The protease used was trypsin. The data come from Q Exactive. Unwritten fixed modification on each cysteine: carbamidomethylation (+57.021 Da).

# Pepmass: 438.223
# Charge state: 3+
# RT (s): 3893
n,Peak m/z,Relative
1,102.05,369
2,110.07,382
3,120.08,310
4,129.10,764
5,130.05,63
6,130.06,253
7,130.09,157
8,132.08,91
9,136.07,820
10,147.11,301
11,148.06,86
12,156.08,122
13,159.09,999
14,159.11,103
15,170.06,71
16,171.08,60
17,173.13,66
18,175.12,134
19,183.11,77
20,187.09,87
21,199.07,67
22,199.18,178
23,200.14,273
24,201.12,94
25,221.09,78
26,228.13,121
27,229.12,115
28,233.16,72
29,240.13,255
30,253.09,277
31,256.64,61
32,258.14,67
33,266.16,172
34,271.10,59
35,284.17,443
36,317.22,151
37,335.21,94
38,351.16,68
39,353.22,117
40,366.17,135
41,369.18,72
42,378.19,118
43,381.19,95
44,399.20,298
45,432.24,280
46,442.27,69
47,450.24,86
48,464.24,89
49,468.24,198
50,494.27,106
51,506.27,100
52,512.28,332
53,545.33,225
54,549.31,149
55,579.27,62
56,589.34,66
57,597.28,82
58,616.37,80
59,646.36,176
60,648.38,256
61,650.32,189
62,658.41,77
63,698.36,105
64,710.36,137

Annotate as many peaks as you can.
102.05 a1
110.07 imm H
129.10 y1-H2O
130.09 y1-NH3
147.11 y1
159.09 imm W
240.13 b2-H2O
256.64 y4(2+)
258.14 b2
266.16 y2-H2O
284.17 y2
353.22 b3-H2O
366.17 int. LDH
381.19 y3-H2O
399.20 y3
468.24 b4-H2O
494.27 y4-H2O
512.28 y4
597.28 b5-H2O
698.36 y5

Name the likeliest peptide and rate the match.
EKLDEWLDHK
ID confidence: 0.99

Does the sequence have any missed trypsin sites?
1, located after K2.

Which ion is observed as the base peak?
The identity of the m/z 159.09 peak is imm W: the immonium ion of tryptophan.